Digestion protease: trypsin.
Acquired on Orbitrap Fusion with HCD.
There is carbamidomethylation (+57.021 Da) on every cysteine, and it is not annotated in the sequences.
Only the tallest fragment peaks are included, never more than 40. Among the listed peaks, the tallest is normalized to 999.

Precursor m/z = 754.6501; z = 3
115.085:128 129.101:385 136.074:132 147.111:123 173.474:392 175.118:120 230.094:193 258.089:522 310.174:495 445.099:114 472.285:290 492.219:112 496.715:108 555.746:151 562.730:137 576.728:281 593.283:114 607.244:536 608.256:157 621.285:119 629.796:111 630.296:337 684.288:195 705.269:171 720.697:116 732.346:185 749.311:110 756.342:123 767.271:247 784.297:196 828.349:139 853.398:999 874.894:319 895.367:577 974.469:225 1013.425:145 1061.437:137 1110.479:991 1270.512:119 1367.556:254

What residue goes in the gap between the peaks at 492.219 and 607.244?
Difference 115.025, in line with aspartate (D) (residue mass 115.027).

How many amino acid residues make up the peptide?
The peptide has 18 residues.

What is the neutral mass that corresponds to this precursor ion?
Taking the proton mass 1.00728 off the m/z and then multiplying by 3 gives 2260.928 Da.

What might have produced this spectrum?
GRYDDCKPCPCPYTETSR
Confidence: secure, 99%

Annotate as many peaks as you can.
853.398 y7 | 1110.479 y9 | 895.367 b7 | 607.244 b5 | 258.089 int(PC) | 576.728 b9²⁺ | 1367.556 y11 | 767.271 b6 | 684.288 y11²⁺ | 230.094 int(PC-CO) | 705.269 b11²⁺ | 555.746 y9²⁺ | 1013.425 y8 | 828.349 y13²⁺ | 136.074 Y immonium | 756.342 y6 | 175.118 y1 | 1270.512 y10 | 593.283 y5 | 492.219 b4 | 496.715 b8²⁺

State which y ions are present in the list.
y1, y5, y6, y7, y8, y9, y10, y11 and y13.